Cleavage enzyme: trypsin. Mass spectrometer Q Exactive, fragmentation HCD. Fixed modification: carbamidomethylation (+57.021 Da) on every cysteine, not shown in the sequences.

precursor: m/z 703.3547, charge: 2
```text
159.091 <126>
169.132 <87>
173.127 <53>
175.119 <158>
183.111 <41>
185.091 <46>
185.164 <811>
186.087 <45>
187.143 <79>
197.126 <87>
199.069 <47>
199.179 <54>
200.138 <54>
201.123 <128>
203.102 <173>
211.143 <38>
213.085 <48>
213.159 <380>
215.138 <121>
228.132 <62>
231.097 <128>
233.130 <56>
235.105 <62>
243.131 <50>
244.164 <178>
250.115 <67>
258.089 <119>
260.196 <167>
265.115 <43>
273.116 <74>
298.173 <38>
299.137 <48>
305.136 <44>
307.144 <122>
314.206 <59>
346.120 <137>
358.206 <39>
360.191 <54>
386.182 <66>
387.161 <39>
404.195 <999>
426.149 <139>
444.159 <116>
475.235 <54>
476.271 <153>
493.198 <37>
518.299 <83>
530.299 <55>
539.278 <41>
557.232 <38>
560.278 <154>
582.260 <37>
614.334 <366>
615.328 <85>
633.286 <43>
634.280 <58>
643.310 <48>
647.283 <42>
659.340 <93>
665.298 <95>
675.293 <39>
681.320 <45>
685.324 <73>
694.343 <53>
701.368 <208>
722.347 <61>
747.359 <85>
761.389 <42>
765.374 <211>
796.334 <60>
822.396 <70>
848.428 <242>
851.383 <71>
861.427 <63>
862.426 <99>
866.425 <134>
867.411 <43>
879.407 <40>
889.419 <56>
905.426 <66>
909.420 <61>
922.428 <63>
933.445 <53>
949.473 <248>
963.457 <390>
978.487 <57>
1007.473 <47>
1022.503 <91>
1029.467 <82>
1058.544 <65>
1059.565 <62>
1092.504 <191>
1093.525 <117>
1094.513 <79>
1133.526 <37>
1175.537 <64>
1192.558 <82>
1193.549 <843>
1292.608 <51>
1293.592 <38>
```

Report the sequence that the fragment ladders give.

The precursor ion at m/z 703.3547 carries charge 2+, so its neutral mass is 1404.695 Da.

The y ions, taken from the C-terminus, build up from water plus a proton (19.018):
y2 307.144: +288.126 = a gap (could be C(+57.02) + K, in either order)
y3 404.195: +97.051 = P
y5 614.334: +210.139 = a gap (could be L/I + P, in either order)
y6 701.368: +87.034 = S
y7 848.428: +147.060 = F
y8 963.457: +115.029 = D
y9 1092.504: +129.047 = E
y10 1193.549: +101.045 = T
y11 1292.608: +99.059 = V
Delta mass, final y ion to intact peptide (MH+): 113.09 = L/I

The b series goes from the N-terminus, and its starting value is a proton (1.007):
b2 213.159: +212.152 = a gap (could be L/I + V, in either order)
b3 314.206: +101.047 = T
b? 889.419: +575.213 = an unread stretch

b 889.419 plus y 614.334 differs from the neutral mass plus two protons by 97.04 = P
b 889.419 plus y 404.195 differs from the neutral mass plus two protons by 113.10 = L/I

Sequence with mass gaps: LVTEDFSPLP<288.126>. Any L could be I.

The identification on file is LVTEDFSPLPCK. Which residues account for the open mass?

288.126 Da is C[Carbamidomethyl]K, whose residues add up to 288.126.
Whole peptide: calculated 1404.696 Da, measured 1404.695.

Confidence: 0.99
Peaks accounted for: internal VT-CO 173.127, internal VT-H2O 183.111, internal SP 185.091, a2+ 185.164, internal VT 201.123, internal TE-CO 203.102, internal PL 211.143, internal TE-H2O 213.085, b2+ 213.159, internal TE 231.097, internal FS 235.105, internal PC 258.089, internal SPL 298.173, y2+ 307.144, b3+ 314.206, y3-H2O+ 386.182, y3+ 404.195, y5+ 614.334, precursor-H2O++ 694.343, y6+ 701.368, y7+ 848.428, b8+ 889.419, y8+ 963.457, y9+ 1092.504, y10-H2O+ 1175.537, y10+ 1193.549, y11+ 1292.608